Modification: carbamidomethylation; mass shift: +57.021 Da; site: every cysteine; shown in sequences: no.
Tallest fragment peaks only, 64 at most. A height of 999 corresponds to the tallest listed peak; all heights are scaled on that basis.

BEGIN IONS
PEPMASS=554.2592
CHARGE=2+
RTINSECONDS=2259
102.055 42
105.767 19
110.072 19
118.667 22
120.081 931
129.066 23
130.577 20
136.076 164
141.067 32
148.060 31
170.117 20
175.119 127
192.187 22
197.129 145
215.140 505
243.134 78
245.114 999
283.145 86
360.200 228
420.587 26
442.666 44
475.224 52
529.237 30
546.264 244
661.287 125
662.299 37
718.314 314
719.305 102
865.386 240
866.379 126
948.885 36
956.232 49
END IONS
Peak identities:
- a1, 102.055
- imm. F, 120.081
- y1, 175.119
- a2, 215.140
- b2, 243.134
- y3, 360.200
- y4, 475.224
- y5-NH3, 529.237
- y5, 546.264
- y6, 661.287
- y7, 718.314
- y8, 865.386
Proposed sequence: ELFGDADNAR, secure
Mods: none
Elemental formula: C46H70N14O18
Monoisotopic mass: 1106.4993 Da
Mass error: +4.1 ppm
Measured neutral mass: 1106.504 Da

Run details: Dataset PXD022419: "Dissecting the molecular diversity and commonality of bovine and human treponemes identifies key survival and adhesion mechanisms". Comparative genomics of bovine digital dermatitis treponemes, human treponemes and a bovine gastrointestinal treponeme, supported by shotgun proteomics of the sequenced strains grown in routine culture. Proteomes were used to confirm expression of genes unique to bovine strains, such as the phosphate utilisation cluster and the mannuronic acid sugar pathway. Conditions of this sample: material: cell pellet. The peptides result from digestion with trypsin. Recorded on Q Exactive.